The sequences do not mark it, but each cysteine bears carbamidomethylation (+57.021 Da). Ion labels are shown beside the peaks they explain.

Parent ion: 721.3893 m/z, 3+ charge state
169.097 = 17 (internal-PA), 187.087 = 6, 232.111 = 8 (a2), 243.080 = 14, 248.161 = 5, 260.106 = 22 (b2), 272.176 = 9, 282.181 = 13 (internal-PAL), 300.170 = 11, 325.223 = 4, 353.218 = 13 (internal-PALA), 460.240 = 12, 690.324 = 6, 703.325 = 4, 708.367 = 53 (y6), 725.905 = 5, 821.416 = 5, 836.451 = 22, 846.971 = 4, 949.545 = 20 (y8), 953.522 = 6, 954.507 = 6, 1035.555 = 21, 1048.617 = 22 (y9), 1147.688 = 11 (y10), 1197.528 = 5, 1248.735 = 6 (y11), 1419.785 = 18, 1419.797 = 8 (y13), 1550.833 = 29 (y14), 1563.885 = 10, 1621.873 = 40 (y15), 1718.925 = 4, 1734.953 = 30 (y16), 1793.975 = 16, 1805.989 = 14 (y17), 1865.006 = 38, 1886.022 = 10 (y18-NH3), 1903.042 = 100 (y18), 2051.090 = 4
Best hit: VCPALAMGNTVVLKPATYTR
How sure: 0.99
Modifications: only the fixed ones; Chemical formula: C95H160N26O27S2; Monoisotopic mass: 2161.1388 Da; Bonds covered: 11 of 19; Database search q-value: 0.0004; Organism: Nematostella vectensis; Measured neutral mass: 2161.146 Da; Order taken from the database: V1-C2, G8-N9, L13-K14, P15-R20

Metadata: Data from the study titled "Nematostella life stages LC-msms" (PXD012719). Material from Nematostella vectensis was analysed. The enzyme used for digestion was trypsin. Note that the instrument was Q Exactive. Multiply charged fragments may be listed at their singly charged m/z, since the data were charge-deconvoluted.